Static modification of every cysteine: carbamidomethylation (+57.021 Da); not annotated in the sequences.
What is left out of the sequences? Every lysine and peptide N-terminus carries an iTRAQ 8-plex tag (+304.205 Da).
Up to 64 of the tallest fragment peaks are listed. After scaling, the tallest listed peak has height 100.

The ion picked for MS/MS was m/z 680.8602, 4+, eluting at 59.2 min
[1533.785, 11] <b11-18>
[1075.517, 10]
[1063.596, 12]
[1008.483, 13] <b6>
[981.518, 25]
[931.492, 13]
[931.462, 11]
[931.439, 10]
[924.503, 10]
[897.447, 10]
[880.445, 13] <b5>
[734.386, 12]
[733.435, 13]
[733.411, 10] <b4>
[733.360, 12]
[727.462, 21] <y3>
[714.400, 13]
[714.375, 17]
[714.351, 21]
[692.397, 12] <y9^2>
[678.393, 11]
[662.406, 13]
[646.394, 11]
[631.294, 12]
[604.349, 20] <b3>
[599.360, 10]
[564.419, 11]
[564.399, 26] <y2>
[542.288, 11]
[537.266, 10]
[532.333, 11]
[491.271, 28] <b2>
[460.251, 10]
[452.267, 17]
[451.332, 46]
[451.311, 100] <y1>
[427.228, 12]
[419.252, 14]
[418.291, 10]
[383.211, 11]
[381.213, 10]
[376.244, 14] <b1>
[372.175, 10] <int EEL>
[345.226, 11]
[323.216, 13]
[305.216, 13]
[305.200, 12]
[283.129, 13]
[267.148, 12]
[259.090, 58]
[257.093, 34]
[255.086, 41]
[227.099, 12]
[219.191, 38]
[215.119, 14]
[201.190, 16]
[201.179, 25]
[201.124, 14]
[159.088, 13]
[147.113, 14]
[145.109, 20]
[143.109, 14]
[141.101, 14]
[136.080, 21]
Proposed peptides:
1) ADLEM[Oxidation]QIESLTEELAYLK	0.99
Modified residues: oxidation on M5
Elemental formula: C106[13C]14H198N26[15N]2O40S
Calculated mass: 2719.4451 Da
Error: -12.3 ppm
Explained intensity: 25%
Cleavages seen: 10 of 17
Protein match: Keratin, type I cytoskeletal 10 (KRT10, P13645)
Residues: 267-284
Organism: Homo sapiens
Residues whose order the peaks leave open: I7-S9, L10-A15

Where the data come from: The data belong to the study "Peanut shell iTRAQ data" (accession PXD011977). The origin of the sample is Arachis hypogaea. Sample conditions: run type: fraction series; material: shell; extract: high-pH reversed-phase peptide fraction; itraq channels: mixed treatment conditions. Peptides were produced with trypsin as the protease. For these measurements the instrument was TripleTOF 5600.